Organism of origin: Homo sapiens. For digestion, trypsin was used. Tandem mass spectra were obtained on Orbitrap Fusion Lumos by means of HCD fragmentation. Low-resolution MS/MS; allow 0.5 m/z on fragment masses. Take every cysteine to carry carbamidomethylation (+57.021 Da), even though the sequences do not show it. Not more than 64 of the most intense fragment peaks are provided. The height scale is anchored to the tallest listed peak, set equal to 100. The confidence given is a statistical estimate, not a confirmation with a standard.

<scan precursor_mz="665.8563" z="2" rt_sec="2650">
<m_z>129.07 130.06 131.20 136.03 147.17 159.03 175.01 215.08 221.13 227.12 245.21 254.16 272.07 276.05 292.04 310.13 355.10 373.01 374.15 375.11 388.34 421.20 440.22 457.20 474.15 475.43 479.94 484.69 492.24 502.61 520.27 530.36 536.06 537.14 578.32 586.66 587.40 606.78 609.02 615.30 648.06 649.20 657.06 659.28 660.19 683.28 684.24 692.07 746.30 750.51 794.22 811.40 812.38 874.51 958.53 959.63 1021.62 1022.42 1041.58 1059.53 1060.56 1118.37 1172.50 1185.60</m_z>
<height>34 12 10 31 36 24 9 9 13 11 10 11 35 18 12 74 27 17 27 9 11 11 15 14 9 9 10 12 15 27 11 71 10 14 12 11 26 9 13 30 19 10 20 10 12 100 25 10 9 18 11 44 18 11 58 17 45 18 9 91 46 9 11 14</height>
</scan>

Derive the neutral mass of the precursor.
1329.698 Da, which is the difference m/z − 1.00728 multiplied by 2.

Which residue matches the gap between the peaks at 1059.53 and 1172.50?
The peaks are 112.97 apart, matching leucine or isoleucine (L/I) with residue mass 113.08.

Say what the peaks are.
- 147.17: y1 +K
- 310.13: y2 +Y
- 683.28: y5 +PFE
- 811.40: y6 +K
- 958.53: y7 +F
- 479.94: y7++
- 1059.53: y8 +T
- 530.36: y8++
- 1172.50: y9 +I
- 615.30: y10++ +G
- 159.03: b2 +TG
- 272.07: b3 +I
- 520.27: b5 +TF
- 1021.62: b9
- 129.07: y1-H2O
- 292.04: y2-H2O
- 421.20: y3-H2O
- 254.16: b3-H2O
- 355.10: b4-H2O
- 874.51: b8-H2O
- 492.24: a5
- 657.06: prec-H2O++
- 136.03: imm Y
- 684.24: y5 isotope
- 812.38: y6 isotope
- 959.63: y7 isotope
- 1060.56: y8 isotope

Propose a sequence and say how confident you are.
TGITFKPFEYK (0.99)

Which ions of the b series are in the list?
b2, b3, b5 and b9.

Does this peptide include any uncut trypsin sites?
None were missed.